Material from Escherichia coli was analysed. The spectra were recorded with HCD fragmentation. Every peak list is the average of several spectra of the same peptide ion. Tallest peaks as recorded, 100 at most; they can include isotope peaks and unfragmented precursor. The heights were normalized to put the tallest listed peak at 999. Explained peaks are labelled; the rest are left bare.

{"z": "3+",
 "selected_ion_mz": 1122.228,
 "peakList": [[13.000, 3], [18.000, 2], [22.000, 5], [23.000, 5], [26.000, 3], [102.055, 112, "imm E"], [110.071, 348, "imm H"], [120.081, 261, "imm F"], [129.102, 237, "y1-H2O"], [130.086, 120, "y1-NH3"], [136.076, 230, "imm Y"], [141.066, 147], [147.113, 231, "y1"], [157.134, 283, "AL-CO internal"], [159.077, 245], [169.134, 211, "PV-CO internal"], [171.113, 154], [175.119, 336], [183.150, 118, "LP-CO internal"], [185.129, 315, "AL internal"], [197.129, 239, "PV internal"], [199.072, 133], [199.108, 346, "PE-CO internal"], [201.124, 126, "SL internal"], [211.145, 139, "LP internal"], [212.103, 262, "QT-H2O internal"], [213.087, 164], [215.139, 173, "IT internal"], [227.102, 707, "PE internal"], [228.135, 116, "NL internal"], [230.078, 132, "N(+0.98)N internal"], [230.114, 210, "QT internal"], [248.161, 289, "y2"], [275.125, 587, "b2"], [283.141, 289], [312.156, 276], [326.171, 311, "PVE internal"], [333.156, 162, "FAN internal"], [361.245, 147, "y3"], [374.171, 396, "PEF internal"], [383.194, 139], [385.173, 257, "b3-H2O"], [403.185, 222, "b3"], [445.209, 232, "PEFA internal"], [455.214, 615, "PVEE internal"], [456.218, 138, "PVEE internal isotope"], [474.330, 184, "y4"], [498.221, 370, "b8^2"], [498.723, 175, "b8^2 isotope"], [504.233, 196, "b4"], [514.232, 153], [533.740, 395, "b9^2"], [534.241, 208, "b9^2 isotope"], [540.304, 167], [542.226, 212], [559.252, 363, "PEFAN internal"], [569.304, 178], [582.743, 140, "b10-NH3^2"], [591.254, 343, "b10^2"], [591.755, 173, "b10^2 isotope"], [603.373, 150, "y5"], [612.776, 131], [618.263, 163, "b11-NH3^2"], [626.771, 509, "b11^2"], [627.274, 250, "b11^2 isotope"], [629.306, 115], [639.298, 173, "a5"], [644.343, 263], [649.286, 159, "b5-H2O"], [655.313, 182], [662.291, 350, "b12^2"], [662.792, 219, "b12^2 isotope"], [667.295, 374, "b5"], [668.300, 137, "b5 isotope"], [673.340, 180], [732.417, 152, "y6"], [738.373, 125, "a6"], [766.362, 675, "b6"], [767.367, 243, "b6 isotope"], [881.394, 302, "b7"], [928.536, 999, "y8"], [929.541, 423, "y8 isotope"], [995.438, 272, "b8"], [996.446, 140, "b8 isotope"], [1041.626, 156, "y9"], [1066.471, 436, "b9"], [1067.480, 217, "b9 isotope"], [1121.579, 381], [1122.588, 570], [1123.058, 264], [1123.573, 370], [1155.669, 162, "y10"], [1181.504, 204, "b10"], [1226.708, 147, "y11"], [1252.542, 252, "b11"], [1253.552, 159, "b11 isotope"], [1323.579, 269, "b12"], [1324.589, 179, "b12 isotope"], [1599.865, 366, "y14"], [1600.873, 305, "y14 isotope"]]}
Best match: HHQTYVN(+0.98)NAN(+0.98)AALESLPEFANLPVEELITK
Assignment confidence: 85%
Other possibilities: HHQTYVNN(+0.98)AN(+0.98)AALESLPEFANLPVEELITK - 15%
These differ only in where the modification sits.
Modifications: deamidation on N7 and deamidation on N10
Formula: C150H230N38O50
Theoretical neutral mass: 3363.6623 Da
Backbone bonds with an ion: 22 of 29
Source protein: Superoxide dismutase [Mn] (sodA, P00448)
Position in protein: 31-60
Species: Escherichia coli
Stretches of unproven order: L13-L16, P17-F19, P23-V24